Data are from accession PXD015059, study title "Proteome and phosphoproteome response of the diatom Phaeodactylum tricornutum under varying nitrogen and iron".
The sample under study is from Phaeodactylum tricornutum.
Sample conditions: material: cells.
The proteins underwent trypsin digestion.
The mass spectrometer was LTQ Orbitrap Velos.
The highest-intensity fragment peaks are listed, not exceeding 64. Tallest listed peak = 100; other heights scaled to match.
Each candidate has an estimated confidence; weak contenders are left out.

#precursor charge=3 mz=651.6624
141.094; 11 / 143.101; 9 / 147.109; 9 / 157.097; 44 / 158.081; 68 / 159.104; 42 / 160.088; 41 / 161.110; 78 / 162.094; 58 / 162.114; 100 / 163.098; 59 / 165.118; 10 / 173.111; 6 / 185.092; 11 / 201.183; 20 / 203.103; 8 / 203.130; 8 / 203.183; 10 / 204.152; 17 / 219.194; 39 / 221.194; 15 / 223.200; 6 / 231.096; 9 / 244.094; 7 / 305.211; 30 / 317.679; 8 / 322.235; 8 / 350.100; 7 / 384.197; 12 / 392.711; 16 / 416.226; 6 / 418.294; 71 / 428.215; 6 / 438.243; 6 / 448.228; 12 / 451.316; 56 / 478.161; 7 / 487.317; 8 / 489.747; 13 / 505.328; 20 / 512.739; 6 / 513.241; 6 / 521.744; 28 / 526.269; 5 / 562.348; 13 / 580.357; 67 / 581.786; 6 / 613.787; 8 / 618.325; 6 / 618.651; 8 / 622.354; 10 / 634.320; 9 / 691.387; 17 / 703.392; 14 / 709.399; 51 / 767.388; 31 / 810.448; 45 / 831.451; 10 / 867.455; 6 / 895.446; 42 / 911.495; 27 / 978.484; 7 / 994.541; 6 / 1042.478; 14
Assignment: [iTRAQ8plex]-LSM[Oxidation]DQM[Oxidation]TTEEK[iTRAQ8plex]
Reliability: 99%
Chemical formula: C66[13C]14H137N19[15N]2O30S2
Theoretical neutral mass: 1951.9692 Da
Explained intensity: 39%
Protein match: Biotin carboxylase (ACC2, B7GEB5)
Position in protein: 2259-2269
Species: Phaeodactylum tricornutum
Residues whose order the peaks leave open: M3-D4
Identified fragments: 305.211 = whole tag; 350.100 = internal SM[Oxidation]D; 418.294 = b1; 451.316 = y1; 478.161 = internal SM[Oxidation]DQ; 487.317 = b2-H2O; 505.328 = b2; 562.348 = y2-H2O; 580.357 = y2; 691.387 = y3-H2O; 703.392 = b4-CH4SO; 709.399 = y3; 767.388 = b4; 810.448 = y4; 831.451 = b5-CH4SO; 867.455 = a5; 895.446 = b5; 911.495 = y5; 978.484 = b6-CH4SO; 1042.478 = b6